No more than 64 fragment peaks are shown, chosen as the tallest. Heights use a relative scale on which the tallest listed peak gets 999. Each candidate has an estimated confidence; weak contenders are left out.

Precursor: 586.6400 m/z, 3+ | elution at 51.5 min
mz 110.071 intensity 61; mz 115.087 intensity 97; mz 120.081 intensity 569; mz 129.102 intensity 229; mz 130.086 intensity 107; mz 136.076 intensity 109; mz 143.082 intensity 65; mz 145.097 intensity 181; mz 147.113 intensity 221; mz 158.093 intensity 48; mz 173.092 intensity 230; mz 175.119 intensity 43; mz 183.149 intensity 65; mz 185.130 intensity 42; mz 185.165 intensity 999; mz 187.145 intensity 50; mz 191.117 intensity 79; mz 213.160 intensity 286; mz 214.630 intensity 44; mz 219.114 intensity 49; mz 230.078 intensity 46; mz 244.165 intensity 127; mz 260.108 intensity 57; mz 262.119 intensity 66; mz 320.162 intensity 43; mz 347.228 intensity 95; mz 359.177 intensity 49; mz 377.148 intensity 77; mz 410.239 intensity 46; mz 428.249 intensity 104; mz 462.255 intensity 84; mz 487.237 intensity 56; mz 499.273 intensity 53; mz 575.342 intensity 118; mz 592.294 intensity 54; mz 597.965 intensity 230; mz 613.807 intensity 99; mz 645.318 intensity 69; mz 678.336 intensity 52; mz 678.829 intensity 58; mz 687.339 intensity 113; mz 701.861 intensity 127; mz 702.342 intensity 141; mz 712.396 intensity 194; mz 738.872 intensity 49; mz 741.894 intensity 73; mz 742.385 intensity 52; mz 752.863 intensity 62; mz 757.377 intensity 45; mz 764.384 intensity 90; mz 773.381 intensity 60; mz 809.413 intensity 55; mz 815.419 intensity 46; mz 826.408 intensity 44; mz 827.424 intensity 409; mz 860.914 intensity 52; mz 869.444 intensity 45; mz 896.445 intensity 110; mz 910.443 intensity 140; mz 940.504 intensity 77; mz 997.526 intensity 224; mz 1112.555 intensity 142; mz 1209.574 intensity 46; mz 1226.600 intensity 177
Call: VITAFNDGLN(+0.98)HLDSLK
Confidence: 99%
Modifications: deamidation on N10
Theoretical neutral mass: 1756.8996 Da
Precursor error: -0.8 ppm
Explained intensity: 70%
Cleavages seen: 12 of 15
Precursor neutral mass: 1756.898 Da
Ions assigned:
110.071 → Imm-H
120.081 → Imm-F
129.102 → y(1)-H2O
130.086 → y(1)-NH3
145.097 → TA-CO internal
147.113 → y(1)
173.092 → TA internal
185.165 → a(2)
191.117 → AF-CO internal
213.160 → b(2)
219.114 → AF internal
230.078 → ND internal
262.119 → FN internal
320.162 → TAF internal
347.228 → y(3)
377.148 → FND internal
462.255 → y(4)
499.273 → y(9)++
575.342 → y(5)
592.294 → b(11)++
613.807 → y(11)++
678.336 → y(12)-H2O++
678.829 → y(12)-NH3++
687.339 → y(12)++
712.396 → y(6)
764.384 → y(14)-H2O++
773.381 → y(14)++
809.413 → y(7)-H2O
827.424 → y(7)
940.504 → y(8)
997.526 → y(9)
1112.555 → y(10)
1209.574 → y(11)-NH3
1226.600 → y(11)

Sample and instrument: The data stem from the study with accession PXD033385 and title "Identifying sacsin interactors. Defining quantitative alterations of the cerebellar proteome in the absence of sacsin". Species in the dataset: Homo sapiens and Mus musculus. Conditions of this sample: strain: C57BL/6; material: cerebellum; genotype: Sacs knockout; extract: whole tissue lysate (8 M urea); method: Orbitrap Exploris 480. Enzymatic digestion was performed using trypsin. Fragmentation: HCD.